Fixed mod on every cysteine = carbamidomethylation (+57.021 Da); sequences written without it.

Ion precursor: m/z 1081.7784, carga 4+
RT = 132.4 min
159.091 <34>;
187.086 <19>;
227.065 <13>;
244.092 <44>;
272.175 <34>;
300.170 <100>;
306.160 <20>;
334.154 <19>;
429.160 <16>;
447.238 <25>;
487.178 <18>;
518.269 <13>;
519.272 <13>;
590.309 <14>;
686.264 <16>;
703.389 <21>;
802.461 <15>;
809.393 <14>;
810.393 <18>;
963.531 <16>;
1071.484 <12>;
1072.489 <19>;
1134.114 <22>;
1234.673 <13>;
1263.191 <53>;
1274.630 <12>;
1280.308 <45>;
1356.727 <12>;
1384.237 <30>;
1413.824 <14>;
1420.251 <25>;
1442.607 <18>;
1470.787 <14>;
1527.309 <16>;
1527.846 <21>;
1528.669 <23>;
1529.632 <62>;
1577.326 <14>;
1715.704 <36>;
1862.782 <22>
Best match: DQGADPDTDQEVNTAGWGSLNNLGSRPDKLQELVIAVMNR (prob. 90%)
Modified residues: none; Elemental formula: C181H291N55O66S; Protein: trypsin (LOC101448046, M4V2E4); Residues the ladder does not order: D1-Q2, G3-D5, P6-V12, N13-A15, G16-L20, N21-L23, G24-D28, K29-L33, V37-R40
Ion assignments: 159.091 -> immonium W | 227.065 -> b2-NH3 | 244.092 -> b2 | 429.160 -> internal DPDT | 487.178 -> b5 | 519.272 -> y4 | 590.309 -> y5 | 686.264 -> internal PDTDQE | 703.389 -> y6 | 802.461 -> y7 | 963.531 -> y17^2+ | 1134.114 -> y20^2+ | 1384.237 -> y25^2+ | 1413.824 -> y12 | 1527.309 -> y28^2+

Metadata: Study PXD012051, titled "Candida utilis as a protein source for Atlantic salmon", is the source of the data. Biological source: Salmo salar. Sample details: material: blood plasma. The protein sample was treated with trypsin for digestion. Tandem mass spectra were obtained on Q Exactive.